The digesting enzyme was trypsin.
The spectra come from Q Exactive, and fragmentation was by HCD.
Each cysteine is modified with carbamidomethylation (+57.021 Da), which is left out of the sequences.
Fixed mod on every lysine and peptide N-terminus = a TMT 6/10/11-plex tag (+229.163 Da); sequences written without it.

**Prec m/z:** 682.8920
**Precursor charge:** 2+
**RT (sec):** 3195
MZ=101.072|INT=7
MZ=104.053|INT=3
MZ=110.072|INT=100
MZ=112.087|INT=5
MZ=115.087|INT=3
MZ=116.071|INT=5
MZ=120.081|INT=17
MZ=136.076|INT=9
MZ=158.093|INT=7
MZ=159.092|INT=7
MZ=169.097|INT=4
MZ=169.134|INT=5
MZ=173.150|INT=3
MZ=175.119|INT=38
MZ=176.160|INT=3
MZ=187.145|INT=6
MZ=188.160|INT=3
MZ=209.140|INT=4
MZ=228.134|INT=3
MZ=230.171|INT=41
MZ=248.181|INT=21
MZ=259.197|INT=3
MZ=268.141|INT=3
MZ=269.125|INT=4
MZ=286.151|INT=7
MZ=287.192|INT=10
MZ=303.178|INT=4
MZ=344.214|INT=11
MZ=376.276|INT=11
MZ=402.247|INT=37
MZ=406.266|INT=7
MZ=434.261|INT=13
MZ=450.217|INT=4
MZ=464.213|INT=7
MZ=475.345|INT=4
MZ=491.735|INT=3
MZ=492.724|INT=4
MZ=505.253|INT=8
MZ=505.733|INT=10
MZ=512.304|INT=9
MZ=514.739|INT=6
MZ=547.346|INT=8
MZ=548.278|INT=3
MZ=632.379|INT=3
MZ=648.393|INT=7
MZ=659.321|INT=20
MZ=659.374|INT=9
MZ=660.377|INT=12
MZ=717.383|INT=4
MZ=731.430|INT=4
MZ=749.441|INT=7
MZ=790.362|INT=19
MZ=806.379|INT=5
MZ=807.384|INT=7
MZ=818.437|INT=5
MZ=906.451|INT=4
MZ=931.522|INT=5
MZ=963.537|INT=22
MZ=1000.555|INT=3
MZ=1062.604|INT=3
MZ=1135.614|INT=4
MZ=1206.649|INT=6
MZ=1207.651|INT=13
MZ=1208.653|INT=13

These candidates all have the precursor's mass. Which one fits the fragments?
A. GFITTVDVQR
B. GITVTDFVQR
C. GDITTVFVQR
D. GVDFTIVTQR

The answer is GFITTVDVQR, option A.

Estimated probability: 99%
Fragment ions: 230.171 -> cleaved tag; 175.119 -> y(1); 402.247 -> y(3); 963.537 -> b(7); 120.081 -> imm. F; 434.261 -> b(2); 287.192 -> b(1); 547.346 -> b(3); 286.151 -> y(2)-NH3; 406.266 -> a(2); 749.441 -> b(5); 648.393 -> b(4); 101.072 -> imm. Q; 158.093 -> y(1)-NH3; 818.437 -> y(7); 112.087 -> imm. R-NH3; 931.522 -> y(8); 303.178 -> y(2); 731.430 -> b(5)-H2O; 717.383 -> y(6); 1062.604 -> b(8); 259.197 -> a(1)